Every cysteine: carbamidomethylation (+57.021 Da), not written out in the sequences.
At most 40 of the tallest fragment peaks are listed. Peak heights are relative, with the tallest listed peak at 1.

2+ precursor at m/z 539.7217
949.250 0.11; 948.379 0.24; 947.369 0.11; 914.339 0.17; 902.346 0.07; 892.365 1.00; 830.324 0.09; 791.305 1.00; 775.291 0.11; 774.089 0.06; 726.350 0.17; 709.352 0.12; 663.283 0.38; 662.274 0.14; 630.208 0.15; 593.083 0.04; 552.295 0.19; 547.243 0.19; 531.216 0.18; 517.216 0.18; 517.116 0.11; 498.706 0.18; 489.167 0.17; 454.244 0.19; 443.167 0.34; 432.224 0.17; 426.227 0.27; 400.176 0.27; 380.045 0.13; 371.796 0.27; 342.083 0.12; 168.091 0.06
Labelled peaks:
ion	m/z
y3	432.224
y4	547.243
y5	662.274
y6	791.305
y7	892.365
p-NH3²⁺	531.216
ID: WTEDDEQR - 99%
Calculated monoisotopic mass: 1077.4363 Da
Matched intensity: 38%
Cleavages seen: 5 of 7
Source protein: Glutamyl aminopeptidase (ENPEP, Q32LQ0)
Location: 587-594
Precursor neutral mass: 1077.429 Da

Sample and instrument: The sample was taken from Bos taurus. Proteins were subjected to digestion with trypsin. Acquisition instrument: timsTOF.